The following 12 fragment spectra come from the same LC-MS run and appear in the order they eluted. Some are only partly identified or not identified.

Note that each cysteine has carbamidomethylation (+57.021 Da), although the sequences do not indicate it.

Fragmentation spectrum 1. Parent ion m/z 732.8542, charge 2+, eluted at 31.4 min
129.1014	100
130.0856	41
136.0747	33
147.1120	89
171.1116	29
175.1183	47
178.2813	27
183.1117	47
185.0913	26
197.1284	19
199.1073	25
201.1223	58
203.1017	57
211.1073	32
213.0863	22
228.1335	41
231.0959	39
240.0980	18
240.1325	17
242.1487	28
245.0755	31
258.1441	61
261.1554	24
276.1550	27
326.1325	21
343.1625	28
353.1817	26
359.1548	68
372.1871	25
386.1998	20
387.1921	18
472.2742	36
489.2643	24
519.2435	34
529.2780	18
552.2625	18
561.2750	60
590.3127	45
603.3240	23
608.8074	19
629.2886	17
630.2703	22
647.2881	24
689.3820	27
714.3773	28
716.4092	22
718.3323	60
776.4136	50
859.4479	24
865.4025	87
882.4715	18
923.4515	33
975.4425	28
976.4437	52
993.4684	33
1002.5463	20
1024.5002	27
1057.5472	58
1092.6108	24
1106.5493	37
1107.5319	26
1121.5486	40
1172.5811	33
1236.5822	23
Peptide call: INDPTM[Oxidation]SVTNVEK via the M+1 peak
How sure: 0.99
Monoisotopic mass: 1462.6974 Da
Bond coverage: 10 of 12
Peak annotations:
* 147.1120 = y1
* 276.1550 = y2
* 489.2643 = y4
* 590.3127 = y5
* 689.3820 = y6
* 776.4136 = y7
* 923.4515 = y8
* 1024.5002 = y9
* 1121.5486 = y10
* 561.2750 = y10²⁺
* 1236.5822 = y11
* 228.1335 = b2
* 343.1625 = b3
* 975.4425 = b9
* 129.1014 = y1-H2O
* 130.0856 = y1-NH3
* 258.1441 = y2-H2O
* 859.4479 = y8-CH4SO
* 1057.5472 = y10-CH4SO
* 529.2780 = y10-CH4SO²⁺
* 1172.5811 = y11-CH4SO
* 211.1073 = b2-NH3
* 326.1325 = b3-NH3
* 976.4437 = b9 13C

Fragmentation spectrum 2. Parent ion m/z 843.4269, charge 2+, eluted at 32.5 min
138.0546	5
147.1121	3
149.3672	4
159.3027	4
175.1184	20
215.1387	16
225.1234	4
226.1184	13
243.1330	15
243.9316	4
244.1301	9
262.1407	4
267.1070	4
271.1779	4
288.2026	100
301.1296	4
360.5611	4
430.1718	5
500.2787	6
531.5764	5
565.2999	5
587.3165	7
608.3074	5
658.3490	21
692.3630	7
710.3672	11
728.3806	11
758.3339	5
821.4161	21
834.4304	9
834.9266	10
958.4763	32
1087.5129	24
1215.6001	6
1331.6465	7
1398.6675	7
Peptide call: unidentified

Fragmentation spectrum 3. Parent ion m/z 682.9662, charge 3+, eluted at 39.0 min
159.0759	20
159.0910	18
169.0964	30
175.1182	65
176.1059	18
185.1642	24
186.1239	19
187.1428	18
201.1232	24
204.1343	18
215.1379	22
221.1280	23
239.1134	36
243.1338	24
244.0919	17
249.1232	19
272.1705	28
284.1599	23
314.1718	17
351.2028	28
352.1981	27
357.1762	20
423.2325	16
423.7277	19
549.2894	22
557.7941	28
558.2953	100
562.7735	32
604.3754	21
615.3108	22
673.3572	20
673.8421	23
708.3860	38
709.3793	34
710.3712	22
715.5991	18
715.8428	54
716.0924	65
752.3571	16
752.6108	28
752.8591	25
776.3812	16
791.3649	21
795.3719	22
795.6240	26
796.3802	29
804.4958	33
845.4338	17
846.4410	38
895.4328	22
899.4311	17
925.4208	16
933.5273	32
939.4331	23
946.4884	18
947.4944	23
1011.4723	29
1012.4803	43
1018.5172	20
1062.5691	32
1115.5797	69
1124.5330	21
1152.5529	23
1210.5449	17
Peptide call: SAQNELEAMM[Oxidation]ESKDDFGK via the M+1 peak
How sure: 0.25
Alternative assignments: SAQNELEAM[Oxidation]MESKDDFGK via the M+1 peak (prob. 0.20)
Too few site-determining ions to place the modification firmly.
Peak annotations, assuming the first:
* 204.1343 = y2
* 351.2028 = y3
* 176.1059 = y3²⁺
* 796.3802 = y7
* 925.4208 = y8
* 159.0759 = b2
* 186.1239 = y2-H2O
* 1210.5449 = y11-CH4SO

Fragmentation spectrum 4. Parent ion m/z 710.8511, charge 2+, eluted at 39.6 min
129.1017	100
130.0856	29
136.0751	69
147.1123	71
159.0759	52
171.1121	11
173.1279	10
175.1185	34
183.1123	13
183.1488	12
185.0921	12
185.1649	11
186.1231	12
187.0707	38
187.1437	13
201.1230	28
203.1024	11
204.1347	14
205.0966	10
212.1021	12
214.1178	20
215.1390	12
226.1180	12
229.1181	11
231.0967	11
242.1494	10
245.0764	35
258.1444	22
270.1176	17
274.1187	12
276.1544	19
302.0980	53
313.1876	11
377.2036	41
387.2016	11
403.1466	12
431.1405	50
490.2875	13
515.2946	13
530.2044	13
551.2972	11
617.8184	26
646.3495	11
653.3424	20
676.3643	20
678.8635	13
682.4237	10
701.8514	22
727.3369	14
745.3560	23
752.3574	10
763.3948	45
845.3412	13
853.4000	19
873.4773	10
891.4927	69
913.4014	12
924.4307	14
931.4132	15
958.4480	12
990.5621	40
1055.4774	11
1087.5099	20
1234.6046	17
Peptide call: no peptide assigned

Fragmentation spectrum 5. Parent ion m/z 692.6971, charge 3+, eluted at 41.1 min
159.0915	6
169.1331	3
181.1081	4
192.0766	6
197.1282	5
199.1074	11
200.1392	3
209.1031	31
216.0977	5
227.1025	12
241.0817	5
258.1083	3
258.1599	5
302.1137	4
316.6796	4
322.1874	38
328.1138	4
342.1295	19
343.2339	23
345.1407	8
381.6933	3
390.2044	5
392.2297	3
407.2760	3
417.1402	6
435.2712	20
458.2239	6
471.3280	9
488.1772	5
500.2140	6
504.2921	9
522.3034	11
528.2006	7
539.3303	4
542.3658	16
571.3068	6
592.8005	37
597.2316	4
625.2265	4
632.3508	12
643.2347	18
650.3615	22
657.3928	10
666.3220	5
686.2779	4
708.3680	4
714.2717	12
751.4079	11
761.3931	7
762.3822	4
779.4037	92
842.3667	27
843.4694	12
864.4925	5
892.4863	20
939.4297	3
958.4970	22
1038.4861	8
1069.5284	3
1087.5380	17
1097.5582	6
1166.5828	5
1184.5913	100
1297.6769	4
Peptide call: no confident match

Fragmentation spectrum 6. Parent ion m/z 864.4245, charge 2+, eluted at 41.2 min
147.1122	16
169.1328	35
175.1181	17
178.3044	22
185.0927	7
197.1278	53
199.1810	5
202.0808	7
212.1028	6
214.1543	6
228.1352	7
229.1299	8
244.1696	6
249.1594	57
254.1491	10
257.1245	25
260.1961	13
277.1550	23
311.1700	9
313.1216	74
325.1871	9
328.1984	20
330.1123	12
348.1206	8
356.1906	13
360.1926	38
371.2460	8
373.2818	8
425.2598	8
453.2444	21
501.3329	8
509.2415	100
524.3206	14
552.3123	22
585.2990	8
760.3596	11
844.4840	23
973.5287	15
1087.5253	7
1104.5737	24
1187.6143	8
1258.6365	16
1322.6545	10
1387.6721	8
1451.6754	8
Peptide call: no confident match

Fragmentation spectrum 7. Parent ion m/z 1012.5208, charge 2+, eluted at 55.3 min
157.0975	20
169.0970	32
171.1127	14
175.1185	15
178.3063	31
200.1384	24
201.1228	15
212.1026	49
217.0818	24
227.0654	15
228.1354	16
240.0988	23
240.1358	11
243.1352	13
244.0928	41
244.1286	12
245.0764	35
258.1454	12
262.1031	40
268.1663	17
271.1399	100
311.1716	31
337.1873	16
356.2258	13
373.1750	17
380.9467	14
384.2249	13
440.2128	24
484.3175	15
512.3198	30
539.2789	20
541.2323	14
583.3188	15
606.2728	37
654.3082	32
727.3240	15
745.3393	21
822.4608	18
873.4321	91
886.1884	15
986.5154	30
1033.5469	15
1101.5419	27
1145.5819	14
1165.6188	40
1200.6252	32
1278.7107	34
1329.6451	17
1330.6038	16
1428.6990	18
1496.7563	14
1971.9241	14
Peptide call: GVNLPNVEVDLPAVSEQDK via the M+1 peak
How sure: 0.95
Monoisotopic mass: 2022.0269 Da
Bond coverage: 8 of 18
Peak annotations:
* 606.2728 = y5
* 873.4321 = y8
* 986.5154 = y9
* 1101.5419 = y10
* 1329.6451 = y12
* 157.0975 = b2
* 271.1399 = b3
* 384.2249 = b4
* 244.1286 = y2-H2O
* 373.1750 = y3-NH3
* 240.1358 = int(AVS-H2O)
* 258.1454 = int(AVS)
* 268.1663 = int(PAV)
* 311.1716 = int(PNV)
* 440.2128 = int(PNVE)
* 539.2789 = int(PNVEV)
* 654.3082 = int(PNVEVD)

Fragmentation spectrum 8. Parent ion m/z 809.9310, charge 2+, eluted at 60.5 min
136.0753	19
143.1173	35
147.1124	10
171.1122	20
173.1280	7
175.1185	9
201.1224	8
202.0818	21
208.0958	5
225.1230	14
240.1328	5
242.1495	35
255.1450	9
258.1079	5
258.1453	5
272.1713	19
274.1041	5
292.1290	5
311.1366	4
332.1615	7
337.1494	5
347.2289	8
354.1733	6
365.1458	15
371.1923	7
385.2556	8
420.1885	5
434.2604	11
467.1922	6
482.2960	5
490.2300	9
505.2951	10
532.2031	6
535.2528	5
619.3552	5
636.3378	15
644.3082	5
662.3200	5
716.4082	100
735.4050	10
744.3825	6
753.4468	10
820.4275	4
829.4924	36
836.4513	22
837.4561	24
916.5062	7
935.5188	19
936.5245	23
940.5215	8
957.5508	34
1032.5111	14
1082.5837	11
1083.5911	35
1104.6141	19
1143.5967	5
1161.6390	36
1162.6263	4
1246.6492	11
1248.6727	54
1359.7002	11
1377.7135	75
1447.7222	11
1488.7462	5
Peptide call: none found

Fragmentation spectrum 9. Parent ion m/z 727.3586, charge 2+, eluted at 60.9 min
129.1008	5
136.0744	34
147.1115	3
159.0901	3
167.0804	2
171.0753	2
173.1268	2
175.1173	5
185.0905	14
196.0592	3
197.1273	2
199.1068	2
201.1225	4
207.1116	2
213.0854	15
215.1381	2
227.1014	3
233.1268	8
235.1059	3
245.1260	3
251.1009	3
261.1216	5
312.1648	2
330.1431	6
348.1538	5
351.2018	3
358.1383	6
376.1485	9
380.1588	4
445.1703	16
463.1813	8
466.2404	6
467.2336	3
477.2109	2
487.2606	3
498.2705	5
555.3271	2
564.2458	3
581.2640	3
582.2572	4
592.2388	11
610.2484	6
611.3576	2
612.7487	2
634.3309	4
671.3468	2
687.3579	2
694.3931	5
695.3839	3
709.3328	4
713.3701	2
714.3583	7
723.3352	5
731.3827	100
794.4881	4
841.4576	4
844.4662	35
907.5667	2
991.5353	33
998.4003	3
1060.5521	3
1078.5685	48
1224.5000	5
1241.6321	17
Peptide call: N[Deamidated]PYSFLPFGTGPR
How sure: 0.98
Monoisotopic mass: 1452.7038 Da
Bond coverage: 8 of 12
Peak annotations:
* 175.1173 = y1
* 487.2606 = y5
* 634.3309 = y6
* 731.3827 = y7
* 844.4662 = y8
* 991.5353 = y9
* 1078.5685 = y10
* 1241.6321 = y11
* 213.0854 = b2
* 376.1485 = b3
* 463.1813 = b4
* 610.2484 = b5
* 723.3352 = b6
* 312.1648 = y3-NH3
* 713.3701 = y7-H2O
* 714.3583 = y7-NH3
* 1060.5521 = y10-H2O
* 196.0592 = b2-NH3
* 358.1383 = b3-H2O
* 445.1703 = b4-H2O
* 592.2388 = b5-H2O
* 185.0905 = a2
* 348.1538 = a3
* 582.2572 = a5
* 207.1116 = int(SF-CO)
* 233.1268 = int(PY-CO)
* 235.1059 = int(SF)
* 245.1260 = int(PF)
* 251.1009 = int(YS)
* 261.1216 = int(PY)
* 136.0744 = Imm-Y

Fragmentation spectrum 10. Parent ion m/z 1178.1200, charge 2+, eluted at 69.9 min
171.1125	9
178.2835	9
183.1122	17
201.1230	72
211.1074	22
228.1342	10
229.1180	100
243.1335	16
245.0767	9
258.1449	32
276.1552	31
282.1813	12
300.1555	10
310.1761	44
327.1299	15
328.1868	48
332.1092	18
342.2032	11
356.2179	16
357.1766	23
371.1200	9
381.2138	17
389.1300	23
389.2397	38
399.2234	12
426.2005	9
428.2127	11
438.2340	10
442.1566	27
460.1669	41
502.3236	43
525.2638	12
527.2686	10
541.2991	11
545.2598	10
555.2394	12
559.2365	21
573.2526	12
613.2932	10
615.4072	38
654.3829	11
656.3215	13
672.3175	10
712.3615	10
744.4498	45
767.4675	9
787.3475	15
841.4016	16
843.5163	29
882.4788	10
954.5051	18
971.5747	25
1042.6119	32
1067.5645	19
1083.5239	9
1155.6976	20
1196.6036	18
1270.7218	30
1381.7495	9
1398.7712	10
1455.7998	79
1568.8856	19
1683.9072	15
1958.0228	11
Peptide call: EVVAGSQ[Deamidated]DIGQDLAQVELLIEK
How sure: 0.99
Monoisotopic mass: 2354.2217 Da
Bond coverage: 17 of 21
Peak annotations:
* 276.1552 = y2
* 389.2397 = y3
* 502.3236 = y4
* 615.4072 = y5
* 744.4498 = y6
* 843.5163 = y7
* 971.5747 = y8
* 1042.6119 = y9
* 1155.6976 = y10
* 1270.7218 = y11
* 1398.7712 = y12
* 1455.7998 = y13
* 1568.8856 = y14
* 1683.9072 = y15
* 229.1180 = b2
* 328.1868 = b3
* 399.2234 = b4
* 672.3175 = b7
* 787.3475 = b8
* 258.1449 = y2-H2O
* 1381.7495 = y12-NH3
* 211.1074 = b2-H2O
* 310.1761 = b3-H2O
* 381.2138 = b4-H2O
* 438.2340 = b5-H2O
* 525.2638 = b6-H2O
* 201.1230 = a2
* 171.1125 = int(VA)
* 228.1342 = int(QV)
* 243.1335 = int(EL)
* 245.0767 = int(Q[Deamidated]D)
* 300.1555 = int(DLA)
* 332.1092 = int(SQ[Deamidated]D)
* 342.2032 = int(VEL)
* 356.2179 = int(ELL)
* 357.1766 = int(QDL)
* 389.1300 = int(GSQ[Deamidated]D)
* 428.2127 = int(QDLA)

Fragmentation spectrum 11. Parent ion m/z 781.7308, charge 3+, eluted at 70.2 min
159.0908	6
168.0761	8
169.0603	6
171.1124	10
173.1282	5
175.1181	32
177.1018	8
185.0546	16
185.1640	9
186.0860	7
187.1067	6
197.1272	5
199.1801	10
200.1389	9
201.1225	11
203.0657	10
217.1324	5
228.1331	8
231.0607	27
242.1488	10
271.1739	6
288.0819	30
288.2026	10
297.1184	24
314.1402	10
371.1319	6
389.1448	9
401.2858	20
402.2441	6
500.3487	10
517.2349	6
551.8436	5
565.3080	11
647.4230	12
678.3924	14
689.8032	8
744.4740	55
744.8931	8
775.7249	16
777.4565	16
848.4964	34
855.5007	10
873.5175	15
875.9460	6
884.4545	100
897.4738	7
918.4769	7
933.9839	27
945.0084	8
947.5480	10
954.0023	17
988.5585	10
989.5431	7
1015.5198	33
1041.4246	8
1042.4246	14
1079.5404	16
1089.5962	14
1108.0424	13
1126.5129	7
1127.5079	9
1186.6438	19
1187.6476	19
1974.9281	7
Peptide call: QGQYVPMEIAEQVAVIYAGVR, carrying a sodium ion in place of a proton (+21.982 Da) at an undetermined site
How sure: 0.90
Peak annotations:
* 175.1181 = y1
* 402.2441 = y4
* 565.3080 = y5
* 678.3924 = y6
* 777.4565 = y7
* 848.4964 = y8
* 884.4545 = y16²⁺
* 933.9839 = y17²⁺
* 1015.5198 = y18²⁺
* 1079.5404 = y19²⁺
* 1108.0424 = y20²⁺
* 186.0860 = b2
* 314.1402 = b3
* 1186.6438 = y11-H2O
* 1187.6476 = y11-NH3
* 875.9460 = y16-NH3²⁺
* 168.0761 = b2-H2O
* 169.0603 = b2-NH3
* 297.1184 = b3-NH3
* 775.7249 = prec-H2O³⁺
* 171.1124 = int(VA)
* 197.1272 = int(VP)
* 200.1389 = int(QV-CO)
* 228.1331 = int(QV)

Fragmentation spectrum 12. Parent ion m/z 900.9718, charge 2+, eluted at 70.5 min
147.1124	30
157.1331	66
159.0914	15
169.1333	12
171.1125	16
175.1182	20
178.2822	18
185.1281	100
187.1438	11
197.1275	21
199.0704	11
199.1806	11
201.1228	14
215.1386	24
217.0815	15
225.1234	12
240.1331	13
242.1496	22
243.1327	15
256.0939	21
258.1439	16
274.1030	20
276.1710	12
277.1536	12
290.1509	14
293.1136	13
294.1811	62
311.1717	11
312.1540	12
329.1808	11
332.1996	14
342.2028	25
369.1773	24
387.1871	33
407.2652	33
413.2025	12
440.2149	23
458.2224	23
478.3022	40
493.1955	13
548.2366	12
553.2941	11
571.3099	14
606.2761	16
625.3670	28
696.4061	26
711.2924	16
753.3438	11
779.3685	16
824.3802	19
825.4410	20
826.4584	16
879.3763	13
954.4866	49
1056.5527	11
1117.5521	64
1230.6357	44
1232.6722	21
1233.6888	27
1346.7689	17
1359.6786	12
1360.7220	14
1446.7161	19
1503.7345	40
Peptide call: IAIGSELYEEAFAIFK
How sure: 0.99
Monoisotopic mass: 1799.9346 Da
Bond coverage: 14 of 15
Cleavage: one end was not made by the enzyme
Peak annotations:
* 147.1124 = y1
* 294.1811 = y2
* 407.2652 = y3
* 478.3022 = y4
* 625.3670 = y5
* 696.4061 = y6
* 825.4410 = y7
* 954.4866 = y8
* 1117.5521 = y9
* 1230.6357 = y10
* 1359.6786 = y11
* 1446.7161 = y12
* 1503.7345 = y13
* 185.1281 = b2
* 571.3099 = b6
* 276.1710 = y2-H2O
* 277.1536 = y2-NH3
* 553.2941 = b6-H2O
* 157.1331 = a2
* 171.1125 = int(IG)
* 199.0704 = int(SE-H2O)
* 215.1386 = int(EL-CO)
* 217.0815 = int(SE)
* 225.1234 = int(EL-H2O)
* 240.1331 = int(IGS-H2O)
* 242.1496 = int(AIG)
* 243.1327 = int(EL)
* 256.0939 = int(GSE-H2O)
* 258.1439 = int(IGS)
* 274.1030 = int(GSE)
* 290.1509 = int(AFA)
* 293.1136 = int(YE)
* 329.1808 = int(AIGS)
* 387.1871 = int(IGSE)
* 493.1955 = int(YEEA)

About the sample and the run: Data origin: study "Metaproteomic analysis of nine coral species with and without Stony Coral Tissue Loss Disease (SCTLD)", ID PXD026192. Protease for the digest: trypsin. The mass spectrometer used for acquisition was Orbitrap Fusion Lumos.